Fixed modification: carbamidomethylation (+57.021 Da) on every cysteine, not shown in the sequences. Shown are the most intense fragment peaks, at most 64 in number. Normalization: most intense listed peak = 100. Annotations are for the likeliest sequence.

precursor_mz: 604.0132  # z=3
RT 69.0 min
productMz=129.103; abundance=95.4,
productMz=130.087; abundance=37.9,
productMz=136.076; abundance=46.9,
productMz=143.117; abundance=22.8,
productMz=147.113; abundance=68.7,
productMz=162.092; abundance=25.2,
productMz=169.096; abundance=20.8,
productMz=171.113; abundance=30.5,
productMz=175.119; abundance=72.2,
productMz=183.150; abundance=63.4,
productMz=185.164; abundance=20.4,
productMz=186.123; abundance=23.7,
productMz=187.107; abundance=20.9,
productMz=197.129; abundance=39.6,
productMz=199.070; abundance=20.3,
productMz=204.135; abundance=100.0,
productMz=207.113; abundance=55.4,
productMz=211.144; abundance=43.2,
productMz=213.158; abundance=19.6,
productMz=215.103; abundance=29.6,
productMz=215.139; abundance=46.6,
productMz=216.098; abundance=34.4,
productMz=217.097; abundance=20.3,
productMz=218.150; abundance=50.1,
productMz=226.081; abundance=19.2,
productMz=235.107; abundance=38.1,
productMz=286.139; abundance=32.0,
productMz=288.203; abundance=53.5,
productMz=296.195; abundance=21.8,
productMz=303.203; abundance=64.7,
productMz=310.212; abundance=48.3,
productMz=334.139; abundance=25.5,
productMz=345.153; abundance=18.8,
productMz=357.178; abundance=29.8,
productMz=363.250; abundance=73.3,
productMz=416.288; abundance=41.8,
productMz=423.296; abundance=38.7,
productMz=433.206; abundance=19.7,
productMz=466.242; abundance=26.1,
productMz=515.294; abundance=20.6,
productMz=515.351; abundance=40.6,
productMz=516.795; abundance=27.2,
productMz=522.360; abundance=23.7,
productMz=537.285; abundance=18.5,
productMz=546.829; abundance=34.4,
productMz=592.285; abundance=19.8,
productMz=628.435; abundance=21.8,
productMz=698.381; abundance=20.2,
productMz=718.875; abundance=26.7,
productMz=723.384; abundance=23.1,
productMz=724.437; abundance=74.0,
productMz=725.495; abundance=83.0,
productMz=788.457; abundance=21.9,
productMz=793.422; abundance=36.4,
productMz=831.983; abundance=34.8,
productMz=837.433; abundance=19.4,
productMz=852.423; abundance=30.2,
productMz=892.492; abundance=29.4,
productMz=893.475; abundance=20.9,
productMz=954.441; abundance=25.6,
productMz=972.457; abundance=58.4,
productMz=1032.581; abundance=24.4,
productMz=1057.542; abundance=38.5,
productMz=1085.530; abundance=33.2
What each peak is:
y1 +K: 147.113
y2 +G: 204.135
y3 +V: 303.203
y4 +L: 416.288
y5 +V: 515.351
y6 +I: 628.435
y7 +P: 725.495
y7 2+: 363.250
y14 2+: 724.437
y15 2+ +Q: 788.457
y16 2+ +S: 831.983
b2 +FS: 235.107
b9: 972.457
b10 +L: 1085.530
y1-H2O: 129.103
y1-NH3: 130.087
y2-H2O: 186.123
y2-NH3: 187.107
b2-H2O: 217.097
b3-H2O: 345.153
b9-H2O: 954.441
a2: 207.113
a10: 1057.542
int PIV: 310.212
int LPIV: 423.296
int PRPD: 466.242
Candidate peptides:
1) FSQPRPDGSLPIVLVGK, probability 0.99
Calculated mass: 1809.0149 Da | Matched intensity: 51% | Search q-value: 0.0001 | Source protein: Penicillin-binding protein activator LpoB (MXAN_5684, Q1D0K1) | Neutral mass: 1809.018 Da

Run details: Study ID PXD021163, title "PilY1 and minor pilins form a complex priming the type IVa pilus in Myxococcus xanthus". Source species: Myxococcus xanthus DK 1622. Conditions of this sample: strain: DK1622 derivative. The proteins had been digested by trypsin. Mass spectrometer: Q Exactive.